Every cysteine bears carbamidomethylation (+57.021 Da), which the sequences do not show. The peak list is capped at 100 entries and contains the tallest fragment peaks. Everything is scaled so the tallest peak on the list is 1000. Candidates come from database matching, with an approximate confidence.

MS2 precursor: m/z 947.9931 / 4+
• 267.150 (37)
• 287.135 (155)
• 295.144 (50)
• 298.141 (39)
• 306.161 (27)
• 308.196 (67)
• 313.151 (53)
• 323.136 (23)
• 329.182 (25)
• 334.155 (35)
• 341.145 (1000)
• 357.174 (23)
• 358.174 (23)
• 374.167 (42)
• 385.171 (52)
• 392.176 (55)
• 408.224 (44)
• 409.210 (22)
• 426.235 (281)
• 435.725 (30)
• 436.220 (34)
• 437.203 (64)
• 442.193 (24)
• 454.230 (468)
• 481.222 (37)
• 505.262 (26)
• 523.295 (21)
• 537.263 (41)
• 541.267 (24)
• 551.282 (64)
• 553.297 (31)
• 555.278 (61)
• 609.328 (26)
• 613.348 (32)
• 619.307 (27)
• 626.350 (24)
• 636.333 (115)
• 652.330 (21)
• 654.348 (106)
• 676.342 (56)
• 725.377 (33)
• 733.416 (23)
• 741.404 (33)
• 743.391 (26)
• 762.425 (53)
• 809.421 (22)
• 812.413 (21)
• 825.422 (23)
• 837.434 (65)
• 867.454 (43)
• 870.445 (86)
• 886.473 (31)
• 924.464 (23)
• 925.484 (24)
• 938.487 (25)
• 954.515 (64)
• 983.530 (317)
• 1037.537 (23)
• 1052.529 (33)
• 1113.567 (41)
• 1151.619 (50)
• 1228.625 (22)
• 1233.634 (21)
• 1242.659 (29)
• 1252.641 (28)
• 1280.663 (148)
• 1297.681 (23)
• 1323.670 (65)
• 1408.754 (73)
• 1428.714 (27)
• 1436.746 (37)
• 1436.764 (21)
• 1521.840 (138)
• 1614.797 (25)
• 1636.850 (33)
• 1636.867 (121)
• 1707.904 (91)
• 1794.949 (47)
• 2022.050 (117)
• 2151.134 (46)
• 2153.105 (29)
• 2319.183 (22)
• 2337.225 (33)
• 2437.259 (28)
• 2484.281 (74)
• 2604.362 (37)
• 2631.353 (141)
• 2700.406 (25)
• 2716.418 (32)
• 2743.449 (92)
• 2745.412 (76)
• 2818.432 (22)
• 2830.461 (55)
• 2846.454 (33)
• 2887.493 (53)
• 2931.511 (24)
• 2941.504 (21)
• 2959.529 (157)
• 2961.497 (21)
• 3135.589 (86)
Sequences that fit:
#1 VTPDQLPPLPAHQELPAEKIDASIDKWFFISGAAS, highly likely
PTMs: none
Backbone bonds with an ion: 13 of 34
From protein: Inorganic pyrophosphatase (BJF96_g1998, A0A2J8CCJ2)
Residues: 256-290
Protein's organism: Verticillium dahliae
Precursor neutral mass: 3787.943 Da
Stretches of unproven order: V1-T2, P3-Q5, L9-L15, A17-I20, D21-A22, S23-D25, K26-F28, S31-A34
Assigned peaks:
ion	m/z
y4-H2O	287.135
y5-H2O	374.167
y5	392.176
y6	505.262
b5	541.267
a6	626.350
b6-H2O	636.333
y7	652.330
b6	654.348
b16 2+	867.454
y10	1113.567
b34 3+	1228.625
y12-H2O	1323.670
y13	1428.714
y15	1614.797
b15	1636.867
y33 2+	1794.949
y20	2153.105
y27	2941.504
y29	3135.589

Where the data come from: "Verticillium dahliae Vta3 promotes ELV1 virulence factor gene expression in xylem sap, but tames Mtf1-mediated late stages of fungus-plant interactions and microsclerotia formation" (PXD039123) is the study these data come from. The sample is from Verticillium dahliae JR2. Experimental condition: strain: JR2; material: mycelium; medium: potato dextrose medium; time: 5 days growth; extract: GFP-Trap pull-down eluate. The proteins underwent trypsin digestion. Instrument used: Q Exactive HF. Charge deconvolution was applied to those fragments whose charge was readable.